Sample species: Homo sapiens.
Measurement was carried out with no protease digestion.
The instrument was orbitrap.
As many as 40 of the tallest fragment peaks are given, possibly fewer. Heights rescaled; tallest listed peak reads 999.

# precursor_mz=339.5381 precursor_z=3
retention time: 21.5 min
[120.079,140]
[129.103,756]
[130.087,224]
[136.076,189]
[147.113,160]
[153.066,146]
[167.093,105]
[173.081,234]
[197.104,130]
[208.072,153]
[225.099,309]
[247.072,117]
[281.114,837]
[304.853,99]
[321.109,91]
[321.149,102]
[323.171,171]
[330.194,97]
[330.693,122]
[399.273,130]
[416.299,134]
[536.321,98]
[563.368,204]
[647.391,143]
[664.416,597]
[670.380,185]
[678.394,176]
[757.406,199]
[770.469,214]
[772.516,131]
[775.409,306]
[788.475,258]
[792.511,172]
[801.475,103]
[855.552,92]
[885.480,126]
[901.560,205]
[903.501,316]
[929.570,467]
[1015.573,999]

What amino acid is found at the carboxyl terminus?
Lysine, K.

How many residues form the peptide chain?
Its length is 8 residues.

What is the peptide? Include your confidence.
SHKTFRIK
ID confidence: 0.99

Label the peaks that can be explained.
120.079,immonium F
129.103,y1-H2O
130.087,y1-NH3
147.113,y1
197.104,a2
225.099,b2
399.273,y3-NH3
416.299,y3
563.368,y4
647.391,y5-NH3
664.416,y5
757.406,b6
792.511,y6
929.570,y7

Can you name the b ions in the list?
b2 and b6.

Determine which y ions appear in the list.
y1, y3, y4, y5, y6 and y7.